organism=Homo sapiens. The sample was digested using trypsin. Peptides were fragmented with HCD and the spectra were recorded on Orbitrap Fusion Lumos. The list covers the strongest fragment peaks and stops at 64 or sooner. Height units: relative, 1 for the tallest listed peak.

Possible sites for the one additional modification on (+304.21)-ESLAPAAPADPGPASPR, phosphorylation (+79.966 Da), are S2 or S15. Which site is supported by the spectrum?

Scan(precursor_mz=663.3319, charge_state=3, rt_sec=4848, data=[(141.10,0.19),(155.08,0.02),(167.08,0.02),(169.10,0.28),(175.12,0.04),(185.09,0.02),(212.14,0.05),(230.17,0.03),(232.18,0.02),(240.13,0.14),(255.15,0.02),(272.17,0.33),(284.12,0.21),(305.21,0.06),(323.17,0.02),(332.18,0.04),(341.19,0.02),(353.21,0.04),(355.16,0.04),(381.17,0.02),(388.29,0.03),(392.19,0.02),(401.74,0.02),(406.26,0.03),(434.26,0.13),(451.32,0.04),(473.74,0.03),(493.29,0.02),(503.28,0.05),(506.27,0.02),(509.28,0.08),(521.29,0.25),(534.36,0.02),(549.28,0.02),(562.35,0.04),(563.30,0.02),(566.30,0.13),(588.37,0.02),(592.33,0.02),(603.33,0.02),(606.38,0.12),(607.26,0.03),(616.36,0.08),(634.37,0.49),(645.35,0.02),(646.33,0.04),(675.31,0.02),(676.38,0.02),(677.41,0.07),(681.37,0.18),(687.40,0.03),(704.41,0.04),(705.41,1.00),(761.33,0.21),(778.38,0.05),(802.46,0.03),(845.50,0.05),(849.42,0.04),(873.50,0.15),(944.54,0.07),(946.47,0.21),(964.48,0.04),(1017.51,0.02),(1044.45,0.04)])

The assignment to S15 agrees with b2 at 521.29, b3 at 634.37 and b4 at 705.41, while the assignment to S2 does not. site: S15 | peptide: (+304.21)-ESLAPAAPADPGPAS(+79.97)PR.

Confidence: 0.99
Identified fragments: 141.10 internal AP-CO, 155.08 internal PG, 169.10 internal AP, 175.12 y1, 240.13 internal APA, 255.15 y2-NH3, 272.17 y2, 284.12 internal PAD, 305.21 intact tag, 323.17 internal PGPA, 332.18 y7-H3PO4++, 341.19 y3-H3PO4, 355.16 internal APAD, 381.17 y7++, 406.26 a1, 434.26 b1, 473.74 y10-H3PO4++, 493.29 a2, 503.28 b2-H2O, 509.28 y5-H3PO4, 521.29 b2, 566.30 y6-H3PO4, 606.38 a3, 607.26 y5, 616.36 b3-H2O, 634.37 b3, 677.41 a4, 687.40 b4-H2O, 705.41 b4, 761.33 y7, 778.38 y8-H3PO4, 802.46 b5, 845.50 a6, 849.42 y9-H3PO4, 873.50 b6, 944.54 b7, 946.47 y10-H3PO4, 1017.51 y11-H3PO4, 1044.45 y10